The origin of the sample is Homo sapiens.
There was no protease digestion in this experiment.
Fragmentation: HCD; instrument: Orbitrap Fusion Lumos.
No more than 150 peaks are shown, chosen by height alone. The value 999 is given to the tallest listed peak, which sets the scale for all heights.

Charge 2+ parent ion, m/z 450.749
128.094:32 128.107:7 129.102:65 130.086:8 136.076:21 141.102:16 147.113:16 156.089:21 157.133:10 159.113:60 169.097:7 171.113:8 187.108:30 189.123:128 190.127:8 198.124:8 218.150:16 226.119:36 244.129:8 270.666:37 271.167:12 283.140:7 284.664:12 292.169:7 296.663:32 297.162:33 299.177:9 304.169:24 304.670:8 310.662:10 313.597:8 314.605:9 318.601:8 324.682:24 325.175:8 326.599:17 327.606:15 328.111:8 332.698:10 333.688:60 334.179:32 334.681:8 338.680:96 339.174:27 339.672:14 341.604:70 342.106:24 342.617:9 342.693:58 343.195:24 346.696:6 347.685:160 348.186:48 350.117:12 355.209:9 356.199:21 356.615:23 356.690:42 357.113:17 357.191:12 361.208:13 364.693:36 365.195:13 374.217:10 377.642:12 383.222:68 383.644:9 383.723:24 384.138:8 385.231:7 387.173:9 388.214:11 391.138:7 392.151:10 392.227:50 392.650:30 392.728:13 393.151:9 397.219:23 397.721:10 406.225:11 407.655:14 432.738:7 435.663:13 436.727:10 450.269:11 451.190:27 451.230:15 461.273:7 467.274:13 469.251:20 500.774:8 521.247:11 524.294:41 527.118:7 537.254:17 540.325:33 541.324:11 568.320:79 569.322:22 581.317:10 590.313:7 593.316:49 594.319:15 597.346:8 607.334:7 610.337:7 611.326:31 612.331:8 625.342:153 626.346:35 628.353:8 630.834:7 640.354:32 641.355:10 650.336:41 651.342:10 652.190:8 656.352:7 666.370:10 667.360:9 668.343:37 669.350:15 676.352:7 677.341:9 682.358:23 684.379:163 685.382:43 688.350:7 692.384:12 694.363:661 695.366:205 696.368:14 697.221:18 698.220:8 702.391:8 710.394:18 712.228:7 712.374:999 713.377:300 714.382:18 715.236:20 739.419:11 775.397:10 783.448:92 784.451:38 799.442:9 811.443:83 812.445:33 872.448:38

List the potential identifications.
TPRGGVGSVA
Probability correct: 0.99
Other contenders: nothing close

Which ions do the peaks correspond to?
159.113 int SV-28; 169.097 int SV-18; 171.113 a2; 187.108 int SV; 189.123 y2; 190.127 y2 13C; 226.119 int VGS-18; 244.129 int VGS; 284.664 b6(2+); 304.169 b7-18(2+); 304.670 b7-18(2+) 13C; 342.693 y8-18(2+); 343.195 int VGSV; 347.685 b8-18(2+); 348.186 b8-18(2+) 13C; 355.209 b3; 356.690 b8(2+); 357.191 b8(2+) 13C; 397.219 b9-18(2+); 397.721 b9-18(2+) 13C; 406.225 b9(2+); 467.274 int PRGGV; 469.251 b5; 524.294 int PRGGVG; 540.325 a6; 541.324 a6 13C; 568.320 b6; 569.322 b6 13C; 597.346 a7; 607.334 b7-18; 625.342 b7; 626.346 b7 13C; 684.379 y8-18; 685.382 y8-18 13C; 694.363 b8-18; 695.366 b8-18 13C; 696.368 b8-18 13C2; 702.391 y8; 712.374 b8; 713.377 b8 13C; 714.382 b8 13C2; 783.448 a9; 784.451 a9 13C; 799.442 y9; 811.443 b9; 812.445 b9 13C

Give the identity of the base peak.
m/z 712.374 is identified as b8, representing the first 8 residues (TPRGGVGS), charge 1+.

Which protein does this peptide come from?
Kelch-like protein 8 (KLHL8, Q9P2G9), residues 448 to 457.

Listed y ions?
y2, y8 and y9.

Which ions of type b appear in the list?
b3, b5, b6, b7, b8 and b9.